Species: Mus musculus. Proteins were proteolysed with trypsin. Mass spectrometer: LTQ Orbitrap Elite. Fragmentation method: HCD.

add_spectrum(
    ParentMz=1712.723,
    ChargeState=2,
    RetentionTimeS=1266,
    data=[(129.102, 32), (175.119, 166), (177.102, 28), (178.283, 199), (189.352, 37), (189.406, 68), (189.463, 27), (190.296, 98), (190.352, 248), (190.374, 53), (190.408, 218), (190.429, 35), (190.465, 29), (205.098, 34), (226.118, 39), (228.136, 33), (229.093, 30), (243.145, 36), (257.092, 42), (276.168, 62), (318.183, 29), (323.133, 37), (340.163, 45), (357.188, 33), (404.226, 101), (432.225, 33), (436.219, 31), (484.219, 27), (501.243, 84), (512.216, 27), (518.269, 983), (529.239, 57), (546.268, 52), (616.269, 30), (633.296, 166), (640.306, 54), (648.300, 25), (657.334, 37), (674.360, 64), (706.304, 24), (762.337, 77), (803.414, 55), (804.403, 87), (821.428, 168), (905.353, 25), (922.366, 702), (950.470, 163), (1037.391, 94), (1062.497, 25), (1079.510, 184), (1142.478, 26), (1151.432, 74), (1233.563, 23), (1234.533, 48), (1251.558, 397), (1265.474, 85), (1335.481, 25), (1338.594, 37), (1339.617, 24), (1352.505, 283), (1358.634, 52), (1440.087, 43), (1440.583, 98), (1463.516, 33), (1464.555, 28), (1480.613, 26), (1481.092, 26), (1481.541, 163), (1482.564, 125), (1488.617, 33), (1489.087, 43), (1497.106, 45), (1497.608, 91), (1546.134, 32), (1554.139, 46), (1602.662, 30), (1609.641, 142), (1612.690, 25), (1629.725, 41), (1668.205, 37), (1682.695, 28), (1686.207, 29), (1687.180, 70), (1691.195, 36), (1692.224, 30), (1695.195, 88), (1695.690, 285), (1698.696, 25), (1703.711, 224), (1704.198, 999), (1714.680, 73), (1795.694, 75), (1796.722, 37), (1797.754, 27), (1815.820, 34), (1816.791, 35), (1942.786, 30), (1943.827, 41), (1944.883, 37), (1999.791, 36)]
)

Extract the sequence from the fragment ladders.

With a charge of 2+, the precursor at m/z 1712.723 amounts to 3423.431 Da as a neutral molecule.

The y ions, taken from the C-terminus, build up from water plus a proton (19.018):
y1 175.119: +156.101 = R
y2 276.168: +101.049 = T
y3 404.226: +128.058 = Q
y4 518.269: +114.043 = N
y5 633.296: +115.027 = D
y6 762.337: +129.041 = E
y7 922.366: +160.029 = C(+57.02)
y8 1037.391: +115.025 = D
y9 1151.432: +114.041 = N
y10 1265.474: +114.042 = N
y11 1352.505: +87.031 = S
y12 1481.541: +129.036 = E
y13 1609.641: +128.100 = K
y15 1942.786: +333.145 = a gap that may be F + W (this step gives no order)
y16 1999.791: +57.005 = G
From the final y ion to the full peptide (MH+): 1424.65 = a stretch that the mass alone does not identify

The b ladder begins at 1.007 (a proton) and is read from the N-terminus:
b2 205.098: +204.091 = a gap that may be F + G (this step gives no order)
b3 318.183: +113.085 = L/I
b4 432.225: +114.042 = N
b5 546.268: +114.043 = N
b6 674.360: +128.092 = K
b7 821.428: +147.068 = F
b8 950.470: +129.042 = E
b9 1079.510: +129.040 = E
b11 1251.558: +172.048 = a gap that may be D + G (this step gives no order)
b12 1338.594: +87.036 = S
b(n) 1629.725: +291.131 = a gap that may be Q + Y (this step gives no order)
b(n) 1815.820: +186.095 = W

The complement of y 1999.791 lies 87.06 from b 1338.594: S
The complement of y 1942.786 lies 147.07 from b 1629.725: F

Partial sequence: {204.091}LNNKFEE{172.048}SSGFWKESNNDC(cam)EDNQTR. Each L may be isoleucine.

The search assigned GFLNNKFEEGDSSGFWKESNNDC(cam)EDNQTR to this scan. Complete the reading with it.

GF accounts for the 204.091 gap (calc. 204.090).
GD accounts for the 172.048 gap (calc. 172.048).
Peptide mass: 3423.433 Da (calculated).

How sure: high, 99%
Matched peaks: p-NH3^2 = 1704.198, y(4) = 518.269, y(7) = 922.366, b(11) = 1251.558, y(11) = 1352.505, p-H2O^2 = 1703.711, b(9) = 1079.510, b(7) = 821.428, y(1) = 175.119, y(5) = 633.296, b(8) = 950.470, y(12) = 1481.541, y(13) = 1609.641, y(3) = 404.226, y(24)^2 13C = 1440.583, y(8) = 1037.391, y(25)^2 13C = 1497.608, b(7)-NH3 = 804.403, y(10) = 1265.474, y(4)-NH3 = 501.243, y(6) = 762.337, y(9) = 1151.432, b(6) = 674.360, y(2) = 276.168, b(5)-NH3 = 529.239, b(7)-H2O = 803.414, b(5) = 546.268, b(11)-NH3 = 1234.533, y(26)^2 = 1554.139, y(25)^2 = 1497.106, y(24)^2 = 1440.087, b(15) = 1629.725, b(6)-NH3 = 657.334, b(12) = 1338.594, y(16) = 1999.791, int NK = 243.145, b(2) = 205.098, b(16) = 1815.820, b(4) = 432.225, y(25)-NH3^2 = 1488.617, int NNK = 357.188, int LN = 228.136, y(12)-H2O = 1463.516, int NN = 229.093, y(5)-NH3 = 616.269, y(15) = 1942.786, b(3) = 318.183, a(2) = 177.102, y(12)-NH3 = 1464.555, b(16)-H2O = 1797.754, y(11)-NH3 = 1335.481, y(7)-NH3 = 905.353, b(9)-NH3 = 1062.497, b(15)-NH3 = 1612.690, b(11)-H2O = 1233.563